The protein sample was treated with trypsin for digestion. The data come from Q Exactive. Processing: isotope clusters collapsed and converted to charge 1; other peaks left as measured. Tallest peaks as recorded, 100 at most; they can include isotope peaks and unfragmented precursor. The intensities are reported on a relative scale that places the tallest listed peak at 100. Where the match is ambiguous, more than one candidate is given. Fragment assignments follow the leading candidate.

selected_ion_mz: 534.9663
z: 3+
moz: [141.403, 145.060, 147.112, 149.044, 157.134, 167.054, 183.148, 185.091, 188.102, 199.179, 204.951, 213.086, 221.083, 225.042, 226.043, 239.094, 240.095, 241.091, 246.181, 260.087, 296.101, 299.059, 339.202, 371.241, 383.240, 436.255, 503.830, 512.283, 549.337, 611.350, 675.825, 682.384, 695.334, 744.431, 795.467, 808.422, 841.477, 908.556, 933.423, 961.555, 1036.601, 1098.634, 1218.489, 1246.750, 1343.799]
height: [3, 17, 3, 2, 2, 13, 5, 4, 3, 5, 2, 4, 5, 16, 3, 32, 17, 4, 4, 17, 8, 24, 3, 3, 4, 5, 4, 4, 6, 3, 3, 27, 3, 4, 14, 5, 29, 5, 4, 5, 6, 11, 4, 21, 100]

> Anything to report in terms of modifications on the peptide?
The answer is no.

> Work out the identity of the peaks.
147.112 y1 | 246.181 y2 | 383.240 y3 | 512.283 y4 | 611.350 y5 | 682.384 y6 | 795.467 y7 | 908.556 y8 | 1036.601 y10 | 1246.750 y12 | 1343.799 y13 | 145.060 b2 | 260.087 b3 | 695.334 b8 | 808.422 b9 | 185.091 internal DP-CO | 213.086 internal DP | 339.202 internal PLGA | 436.255 internal PPLGA | 549.337 internal PPLGAL

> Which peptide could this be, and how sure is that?
SGDPPLGALLAVEHVK - 99%

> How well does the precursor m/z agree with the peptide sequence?
That is an error of -0.4 ppm, since the calculated m/z is 534.9665.

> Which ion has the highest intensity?
Peak at m/z 1343.799, assigned y13: the last 13 residues (PPLGALLAVEHVK), charge 1+.

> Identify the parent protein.
Bifunctional glutamate/proline--tRNA ligase (EPRS1, P07814), residues 10 to 25.